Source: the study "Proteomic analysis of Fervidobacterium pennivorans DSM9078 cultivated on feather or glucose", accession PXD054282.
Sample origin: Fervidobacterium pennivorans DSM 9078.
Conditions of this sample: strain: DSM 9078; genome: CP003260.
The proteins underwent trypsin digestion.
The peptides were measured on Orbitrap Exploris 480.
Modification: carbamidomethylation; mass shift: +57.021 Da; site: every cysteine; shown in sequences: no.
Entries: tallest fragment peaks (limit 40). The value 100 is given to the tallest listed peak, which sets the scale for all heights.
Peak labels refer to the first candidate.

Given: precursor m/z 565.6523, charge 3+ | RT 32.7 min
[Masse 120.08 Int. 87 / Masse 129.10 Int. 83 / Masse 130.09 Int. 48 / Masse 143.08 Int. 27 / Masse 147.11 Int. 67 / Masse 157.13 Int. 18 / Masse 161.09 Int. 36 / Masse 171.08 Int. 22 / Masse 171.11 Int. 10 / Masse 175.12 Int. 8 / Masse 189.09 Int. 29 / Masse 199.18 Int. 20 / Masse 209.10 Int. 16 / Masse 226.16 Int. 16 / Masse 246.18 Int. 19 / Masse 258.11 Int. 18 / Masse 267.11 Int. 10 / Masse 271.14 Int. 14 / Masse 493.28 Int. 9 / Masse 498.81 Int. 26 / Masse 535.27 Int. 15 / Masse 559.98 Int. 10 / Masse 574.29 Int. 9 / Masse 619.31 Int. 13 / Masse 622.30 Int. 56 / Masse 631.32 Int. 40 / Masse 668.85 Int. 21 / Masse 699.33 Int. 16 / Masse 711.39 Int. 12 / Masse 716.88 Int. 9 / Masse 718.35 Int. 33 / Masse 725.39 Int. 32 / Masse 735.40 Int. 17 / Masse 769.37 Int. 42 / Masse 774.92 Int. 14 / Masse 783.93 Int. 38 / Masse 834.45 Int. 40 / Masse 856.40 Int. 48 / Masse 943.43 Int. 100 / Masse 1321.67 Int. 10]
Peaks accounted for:
129.10 y1-H2O+
147.11 y1+
130.09 y1-NH3+
783.93 y14++
725.39 b13++
498.81 y9++
668.85 b12++
246.18 y2+
735.40 y13++
226.16 b2+
699.33 b6+
774.92 b14++
619.31 b11++
559.98 precursor-NH3+++
716.88 b13-NH3++
Leading candidate: KPTQEDLGPRDVLVK
Assignment confidence: 99%
Mods: none; Theoretical neutral mass: 1693.9363 Da; Precursor error: -0.7 ppm; Explained intensity: 37%; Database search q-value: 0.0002; Source protein: Theronine dehydrogenase-like Zn-dependent dehydrogenase (Ferpe_1637, H9UDV2); Protein positions: 29-43; Organism: Fervidobacterium pennivorans; Residues whose order the peaks leave open: T3-D6, L7-D11
Likely co-fragmented peptide: STSSFSCLSR, 2+, precursor 566.26. Ions: y1+ 175.12, b2+ 189.09, y4+ 535.27, y5+ 622.30, y6+ 769.37, y7+ 856.40, y8+ 943.43